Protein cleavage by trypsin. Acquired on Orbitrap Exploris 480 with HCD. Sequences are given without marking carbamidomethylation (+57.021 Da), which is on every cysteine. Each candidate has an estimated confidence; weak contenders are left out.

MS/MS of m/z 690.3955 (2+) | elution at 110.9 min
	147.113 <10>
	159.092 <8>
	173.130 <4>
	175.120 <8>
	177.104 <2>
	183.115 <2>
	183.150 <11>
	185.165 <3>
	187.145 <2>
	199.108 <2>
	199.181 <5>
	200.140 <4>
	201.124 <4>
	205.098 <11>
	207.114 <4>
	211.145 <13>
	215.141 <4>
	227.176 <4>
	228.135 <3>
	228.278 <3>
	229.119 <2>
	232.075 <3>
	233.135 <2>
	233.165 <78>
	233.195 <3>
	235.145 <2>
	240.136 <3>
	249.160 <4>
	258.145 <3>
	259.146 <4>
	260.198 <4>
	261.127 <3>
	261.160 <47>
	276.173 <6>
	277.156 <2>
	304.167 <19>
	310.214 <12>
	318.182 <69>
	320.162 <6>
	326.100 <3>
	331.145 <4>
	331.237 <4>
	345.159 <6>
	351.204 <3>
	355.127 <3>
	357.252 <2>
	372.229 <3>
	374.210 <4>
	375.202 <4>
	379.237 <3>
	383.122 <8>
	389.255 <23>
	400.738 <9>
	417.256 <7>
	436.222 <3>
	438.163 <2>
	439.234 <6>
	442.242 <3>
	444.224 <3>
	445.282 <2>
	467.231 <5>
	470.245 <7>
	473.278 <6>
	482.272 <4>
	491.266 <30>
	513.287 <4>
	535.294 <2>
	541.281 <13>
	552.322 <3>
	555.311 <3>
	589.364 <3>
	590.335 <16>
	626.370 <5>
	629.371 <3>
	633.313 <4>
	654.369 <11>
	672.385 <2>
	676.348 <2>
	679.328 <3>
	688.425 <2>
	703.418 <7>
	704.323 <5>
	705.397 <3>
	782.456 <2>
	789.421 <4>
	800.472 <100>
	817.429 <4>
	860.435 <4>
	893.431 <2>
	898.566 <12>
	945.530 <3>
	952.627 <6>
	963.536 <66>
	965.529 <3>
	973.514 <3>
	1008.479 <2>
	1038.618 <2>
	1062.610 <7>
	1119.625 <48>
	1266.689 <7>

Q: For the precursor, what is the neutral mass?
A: From (m/z − 1.00728) × 2 we get 1378.776 Da.

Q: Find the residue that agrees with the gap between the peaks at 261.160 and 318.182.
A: A residue mass of 57.021, that of glycine (G), matches the observed gap of 57.022.

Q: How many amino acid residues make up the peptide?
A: Residues: 12.

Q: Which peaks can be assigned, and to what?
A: y1 +K (147.113), y2 +L (260.198), y3 +A (331.237), y4 +C (491.266), y5 +V (590.335), y6 +L (703.418), y7 +P (800.472), y7^2 (400.738), y8 +Y (963.536), y8^2 (482.272), y9 +V (1062.610), y10 +G (1119.625), y11 +F (1266.689), b2 +IF (261.160), b3 +G (318.182), a2 (233.165), FG-CO internal (177.104), PL-CO internal (183.150), FG internal (205.098), PL internal (211.145), CA internal (232.075), YP internal (261.127), FGV internal (304.167), PLV internal (310.214), GVY internal (320.162), VCA internal (331.145), CAL internal (345.159), YPL internal (374.210), FGVY internal (467.231), PLVC internal (470.245), VYPL internal (473.278), PLVCA internal (541.281), PLVCAL internal (654.369)

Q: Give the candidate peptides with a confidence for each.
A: IFGVYPLVCALK - very strong

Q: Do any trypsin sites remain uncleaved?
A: No site was missed.

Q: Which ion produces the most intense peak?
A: At m/z 800.472: y7, corresponding to the last 7 residues (PLVCALK), charge 1+.

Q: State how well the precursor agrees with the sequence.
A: The deviation from the calculated m/z of 690.3914 is +5.9 ppm.

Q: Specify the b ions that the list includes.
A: b2 and b3.